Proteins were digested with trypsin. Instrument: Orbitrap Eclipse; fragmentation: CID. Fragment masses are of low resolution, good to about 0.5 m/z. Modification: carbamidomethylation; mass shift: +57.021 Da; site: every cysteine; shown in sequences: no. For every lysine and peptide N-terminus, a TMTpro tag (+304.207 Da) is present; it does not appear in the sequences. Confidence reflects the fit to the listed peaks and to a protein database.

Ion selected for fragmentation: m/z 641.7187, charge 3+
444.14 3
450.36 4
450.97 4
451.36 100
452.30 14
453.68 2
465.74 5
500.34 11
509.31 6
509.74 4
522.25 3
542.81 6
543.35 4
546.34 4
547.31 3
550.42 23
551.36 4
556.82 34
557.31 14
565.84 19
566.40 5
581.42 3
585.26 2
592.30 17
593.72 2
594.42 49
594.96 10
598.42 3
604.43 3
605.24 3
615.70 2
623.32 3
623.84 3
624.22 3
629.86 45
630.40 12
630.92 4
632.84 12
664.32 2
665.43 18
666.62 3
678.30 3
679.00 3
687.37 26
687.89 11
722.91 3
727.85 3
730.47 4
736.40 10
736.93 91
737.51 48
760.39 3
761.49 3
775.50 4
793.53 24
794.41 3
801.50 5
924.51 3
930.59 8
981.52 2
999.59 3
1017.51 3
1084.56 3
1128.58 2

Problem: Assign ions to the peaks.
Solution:
451.36,y1
736.93,b12++
594.42,b9++
629.86,b10++
556.82,b8-H2O++
687.37,b11++
793.53,y5
550.42,y2
565.84,b8++
665.43,y3
452.30,y1 M+1
500.34,b7-H2O++
736.40,y4
930.59,b6
509.31,b7++
801.50,b5
730.47,b4
546.34,b2
775.50,y5-H2O
551.36,y2 M+1
794.41,y5 M+1
999.59,b7-H2O
666.62,y3 M+1

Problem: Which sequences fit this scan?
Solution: IQALAESLGADVK
Confidence: 0.99

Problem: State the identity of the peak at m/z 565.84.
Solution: Ion: b8++. m/z: 565.84. Corresponds to the first 8 residues (IQALAESL), charge 2+.

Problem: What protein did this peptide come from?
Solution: Desferrioxamine E transporter (KY5_2920, A0A291Q8Q3), residues 185 to 197.